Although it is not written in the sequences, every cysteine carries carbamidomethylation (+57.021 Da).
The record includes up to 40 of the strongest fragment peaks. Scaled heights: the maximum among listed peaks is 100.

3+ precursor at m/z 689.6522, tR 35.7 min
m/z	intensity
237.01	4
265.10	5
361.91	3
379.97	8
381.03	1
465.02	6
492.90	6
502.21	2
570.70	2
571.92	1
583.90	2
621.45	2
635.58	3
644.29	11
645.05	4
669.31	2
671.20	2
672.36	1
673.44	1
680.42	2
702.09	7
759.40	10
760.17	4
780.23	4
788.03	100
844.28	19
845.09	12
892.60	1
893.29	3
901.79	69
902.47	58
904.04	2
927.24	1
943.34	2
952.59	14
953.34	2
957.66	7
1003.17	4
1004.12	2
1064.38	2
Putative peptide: YTDLGDDFHPQLVMACGK
P(correct): 0.99
Mods: only the fixed ones | Chemical formula: C90H135N23O29S2 | Monoisotopic mass: 2065.9237 Da | Bonds covered: 8 of 17 | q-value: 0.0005 | Observed mass: 2065.935 Da
Interpreted peaks: 237.01: a2 | 265.10: b2 | 361.91: b3-H2O | 379.97: b3 | 381.03: b3 iso1 | 570.70: y10^2 | 644.29: y11^2 | 759.40: y13^2 | 780.23: b7 | 788.03: y14^2 | 844.28: y15^2 | 901.79: y16^2 | 952.59: y17^2 | 1064.38: b9

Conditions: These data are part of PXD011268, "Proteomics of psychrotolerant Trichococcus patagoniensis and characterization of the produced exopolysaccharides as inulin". The sample comes from Trichococcus patagoniensis. Sample conditions: strain: DSM 18806T; material: cells; treatment: growth at 30 °C; extract: French press lysate, in-gel tryptic digest; fraction: gel slice c. The protease here was trypsin. Instrument: LTQ Orbitrap, CID. Fragment tolerance: 0.5 m/z.